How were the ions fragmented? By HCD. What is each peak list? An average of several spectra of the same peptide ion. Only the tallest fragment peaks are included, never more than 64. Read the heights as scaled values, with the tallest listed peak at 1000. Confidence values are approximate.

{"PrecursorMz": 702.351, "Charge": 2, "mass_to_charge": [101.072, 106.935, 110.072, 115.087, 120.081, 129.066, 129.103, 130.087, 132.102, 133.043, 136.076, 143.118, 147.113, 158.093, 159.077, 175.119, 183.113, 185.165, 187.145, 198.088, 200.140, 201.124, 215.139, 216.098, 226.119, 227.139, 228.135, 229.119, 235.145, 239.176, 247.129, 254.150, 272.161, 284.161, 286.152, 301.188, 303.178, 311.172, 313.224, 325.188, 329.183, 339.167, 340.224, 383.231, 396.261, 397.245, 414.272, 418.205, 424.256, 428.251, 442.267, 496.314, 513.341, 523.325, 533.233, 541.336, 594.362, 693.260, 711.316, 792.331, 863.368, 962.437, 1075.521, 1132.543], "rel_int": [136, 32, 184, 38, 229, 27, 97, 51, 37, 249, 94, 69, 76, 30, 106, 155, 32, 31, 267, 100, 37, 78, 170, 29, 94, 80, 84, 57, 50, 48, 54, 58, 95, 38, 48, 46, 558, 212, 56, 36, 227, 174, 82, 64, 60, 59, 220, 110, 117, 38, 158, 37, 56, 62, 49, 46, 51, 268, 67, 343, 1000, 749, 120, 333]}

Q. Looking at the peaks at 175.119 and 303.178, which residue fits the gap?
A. With a residue mass of 128.059, glutamine (Q) matches the gap of 128.059.

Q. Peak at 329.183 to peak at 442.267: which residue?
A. For a gap of 113.084, the match is leucine or isoleucine (L/I), with residue mass 113.084.

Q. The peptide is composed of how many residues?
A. Residues: 13.

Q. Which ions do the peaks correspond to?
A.
m/z 175.119: y1
m/z 303.178: y2
m/z 418.205: y3
m/z 533.233: y4
m/z 693.260: y5
m/z 792.331: y6
m/z 863.368: y7
m/z 962.437: y8
m/z 1075.521: y9
m/z 1132.543: y10
m/z 159.077: b2
m/z 272.161: b3
m/z 329.183: b4
m/z 442.267: b5
m/z 541.336: b6
m/z 158.093: y1-NH3
m/z 286.152: y2-NH3
m/z 254.150: b3-H2O
m/z 311.172: b4-H2O
m/z 424.256: b5-H2O
m/z 523.325: b6-H2O
m/z 594.362: b7-H2O
m/z 301.188: a4
m/z 414.272: a5
m/z 513.341: a6
m/z 228.135: int GLG
m/z 101.072: immonium Q
m/z 133.043: immonium C(cam)

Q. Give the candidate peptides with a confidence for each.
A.
1. TGLGLVAVC[Carbamidomethyl]DDQR - confident

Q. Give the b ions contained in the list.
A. b2, b3, b4, b5 and b6.